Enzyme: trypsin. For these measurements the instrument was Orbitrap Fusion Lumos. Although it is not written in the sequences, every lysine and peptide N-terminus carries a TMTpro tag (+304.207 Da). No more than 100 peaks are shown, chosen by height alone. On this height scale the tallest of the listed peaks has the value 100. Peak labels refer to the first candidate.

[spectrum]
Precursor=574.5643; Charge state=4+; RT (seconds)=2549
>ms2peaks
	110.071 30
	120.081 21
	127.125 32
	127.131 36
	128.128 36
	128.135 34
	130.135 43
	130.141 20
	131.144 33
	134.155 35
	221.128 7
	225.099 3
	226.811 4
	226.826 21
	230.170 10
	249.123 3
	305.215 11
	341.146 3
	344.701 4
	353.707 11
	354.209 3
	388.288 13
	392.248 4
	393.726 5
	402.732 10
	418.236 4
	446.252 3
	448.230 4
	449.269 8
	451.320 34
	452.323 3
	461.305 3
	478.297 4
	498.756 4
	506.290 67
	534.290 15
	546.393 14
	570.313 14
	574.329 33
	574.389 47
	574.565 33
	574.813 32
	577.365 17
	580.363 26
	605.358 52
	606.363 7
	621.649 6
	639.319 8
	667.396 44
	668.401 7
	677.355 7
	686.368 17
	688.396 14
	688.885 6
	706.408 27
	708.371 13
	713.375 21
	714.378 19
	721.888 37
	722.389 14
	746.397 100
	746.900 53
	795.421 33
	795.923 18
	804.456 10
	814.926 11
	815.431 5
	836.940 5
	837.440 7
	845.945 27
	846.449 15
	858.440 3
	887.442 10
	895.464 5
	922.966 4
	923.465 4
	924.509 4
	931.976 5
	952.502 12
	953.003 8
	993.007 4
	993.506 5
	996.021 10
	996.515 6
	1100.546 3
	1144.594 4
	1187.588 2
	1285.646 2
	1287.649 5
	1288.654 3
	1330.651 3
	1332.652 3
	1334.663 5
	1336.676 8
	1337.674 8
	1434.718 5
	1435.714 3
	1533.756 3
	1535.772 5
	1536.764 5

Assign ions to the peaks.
{"451.320": "y1", "580.363": "y2", "667.396": "y3", "804.456": "y4", "402.732": "y4(2+)", "1144.594": "y7", "686.368": "y9(2+)", "721.888": "y10(2+)", "795.421": "y11(2+)", "845.945": "y12(2+)", "952.502": "y15(2+)", "392.248": "b1", "449.269": "b2", "506.290": "b3", "605.358": "b4", "706.408": "b5", "924.509": "b7", "688.885": "b11(2+)", "746.397": "b12(2+)", "814.926": "b13(2+)", "858.440": "b14(2+)", "922.966": "b15(2+)", "393.726": "y4-H2O(2+)", "713.375": "y10-NH3(2+)", "836.940": "y12-H2O(2+)", "837.440": "y12-NH3(2+)", "688.396": "b5-H2O", "478.297": "a3", "577.365": "a4", "570.313": "parent-NH3(4+)", "574.565": "parent(4+)", "221.128": "int(TF-CO)", "225.099": "int(HS)", "249.123": "int(TF)", "341.146": "int(PQD)", "446.252": "int(FAAR)", "110.071": "immonium H", "120.081": "immonium F", "305.215": "intact tag", "127.125": "tag reporter", "127.131": "tag reporter", "128.128": "tag reporter", "128.135": "tag reporter", "130.135": "tag reporter", "130.141": "tag reporter", "131.144": "tag reporter", "134.155": "tag reporter", "452.323": "y1+i", "574.813": "parent(4+)+i", "606.363": "b4+i", "668.401": "y3+i", "722.389": "y10(2+)+i", "746.900": "b12(2+)+i", "795.923": "y11(2+)+i", "815.431": "b13(2+)+i", "846.449": "y12(2+)+i", "923.465": "b15(2+)+i", "953.003": "y15(2+)+i"}

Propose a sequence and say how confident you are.
1. SGGVTFAARPQDHSQ(+0.98)K: 99%

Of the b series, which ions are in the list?
b1, b2, b3, b4, b5, b7, b11, b12, b13, b14 and b15.

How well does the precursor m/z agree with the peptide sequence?
Theoretical m/z 574.5639; mass error +0.7 ppm.

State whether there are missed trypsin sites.
The peptide contains none.

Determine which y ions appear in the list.
y1, y2, y3, y4, y7, y9, y10, y11, y12 and y15.